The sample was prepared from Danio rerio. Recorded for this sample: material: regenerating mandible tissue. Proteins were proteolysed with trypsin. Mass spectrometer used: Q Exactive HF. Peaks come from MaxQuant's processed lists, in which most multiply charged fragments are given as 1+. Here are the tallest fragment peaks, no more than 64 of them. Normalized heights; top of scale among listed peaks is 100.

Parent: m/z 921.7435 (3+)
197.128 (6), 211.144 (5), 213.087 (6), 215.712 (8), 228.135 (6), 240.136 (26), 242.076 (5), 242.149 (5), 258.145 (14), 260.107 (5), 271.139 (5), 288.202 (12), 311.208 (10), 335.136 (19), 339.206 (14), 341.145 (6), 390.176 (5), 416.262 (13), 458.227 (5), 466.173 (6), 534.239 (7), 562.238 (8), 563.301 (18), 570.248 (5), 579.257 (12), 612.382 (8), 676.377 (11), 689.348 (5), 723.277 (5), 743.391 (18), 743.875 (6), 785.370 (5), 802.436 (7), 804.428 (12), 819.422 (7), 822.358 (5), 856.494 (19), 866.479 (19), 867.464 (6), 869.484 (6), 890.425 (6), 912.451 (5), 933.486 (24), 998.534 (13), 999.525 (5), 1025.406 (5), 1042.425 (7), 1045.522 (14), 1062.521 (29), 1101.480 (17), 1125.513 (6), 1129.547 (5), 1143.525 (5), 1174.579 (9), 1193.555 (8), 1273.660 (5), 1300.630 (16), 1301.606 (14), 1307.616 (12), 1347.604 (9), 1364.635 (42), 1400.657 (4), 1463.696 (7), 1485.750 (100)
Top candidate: YGNMLNGYQMQVGNMEEQLM[Oxidation]QLR, 99%
PTMs: oxidation on M20
Error: -7.2 ppm
Explained intensity: 37%
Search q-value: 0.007
Source protein: Keratin 91 (krt91, Q6DHB6)
Organism: Danio rerio
Residues whose order the peaks leave open: Y1-N3, N6-Q11, L22-R23
Fragment annotation:
  271.139 internal VGN
  288.202 y2
  335.136 b3
  416.262 y3
  466.173 b4
  562.238 b5-NH3
  563.301 y4
  579.257 b5
  612.382 y5-CH4SO
  676.377 y5
  804.428 y6
  869.484 y7-CH4SO
  933.486 y7
  1062.521 y8
  1193.555 y9
  1300.630 y11-CH4SO
  1307.616 y10
  1347.604 y11-NH3
  1364.635 y11
  1463.696 y12